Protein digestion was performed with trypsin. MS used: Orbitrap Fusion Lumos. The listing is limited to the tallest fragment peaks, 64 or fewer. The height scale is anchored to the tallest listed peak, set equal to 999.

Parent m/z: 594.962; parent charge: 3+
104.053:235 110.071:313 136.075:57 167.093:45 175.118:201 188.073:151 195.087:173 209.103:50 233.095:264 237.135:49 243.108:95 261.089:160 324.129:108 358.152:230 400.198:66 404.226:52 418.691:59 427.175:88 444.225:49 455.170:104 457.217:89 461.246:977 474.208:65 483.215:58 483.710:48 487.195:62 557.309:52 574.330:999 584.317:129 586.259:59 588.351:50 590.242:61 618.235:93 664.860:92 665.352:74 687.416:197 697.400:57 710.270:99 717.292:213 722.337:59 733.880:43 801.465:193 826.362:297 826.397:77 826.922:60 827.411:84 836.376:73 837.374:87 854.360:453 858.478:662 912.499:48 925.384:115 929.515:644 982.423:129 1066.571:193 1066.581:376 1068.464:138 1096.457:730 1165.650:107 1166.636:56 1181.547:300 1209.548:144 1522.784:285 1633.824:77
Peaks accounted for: 175.118 [y1] | 404.226 [y3] | 461.246 [y4] | 574.330 [y5] | 687.416 [y6] | 801.465 [y7] | 858.478 [y8] | 929.515 [y9] | 1066.571 [y10] | 1165.650 [y11] | 664.860 [y12²⁺] | 1522.784 [y14] | 261.089 [b2] | 455.170 [b4] | 618.235 [b5] | 717.292 [b6] | 854.360 [b7] | 925.384 [b8] | 982.423 [b9] | 1096.457 [b10] | 1209.548 [b11] | 444.225 [y4-NH3] | 557.309 [y5-NH3] | 912.499 [y9-NH3] | 1633.824 [y15-H2O] | 233.095 [a2] | 427.175 [a4] | 590.242 [a5] | 826.362 [a7] | 1068.464 [a10] | 1181.547 [a11] | 167.093 [GH-CO internal] | 195.087 [GH internal] | 209.103 [HA internal] | 237.135 [VH internal] | 243.108 [AGN internal] | 324.129 [EGH internal] | 358.152 [GHY internal] | 400.198 [HYV internal] | 457.217 [GHYV internal] | 487.195 [EGHY internal] | 104.053 [immonium M] | 110.071 [immonium H] | 136.075 [immonium Y]
Proposed peptide: MEGHYVHAGNILGTQR
Confidence in the match: 99%
Modified residues: none
Theoretical neutral mass: 1781.8631 Da
Intensity explained: 85%
Bonds covered: 12 of 15
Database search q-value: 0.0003
Observed mass: 1781.864 Da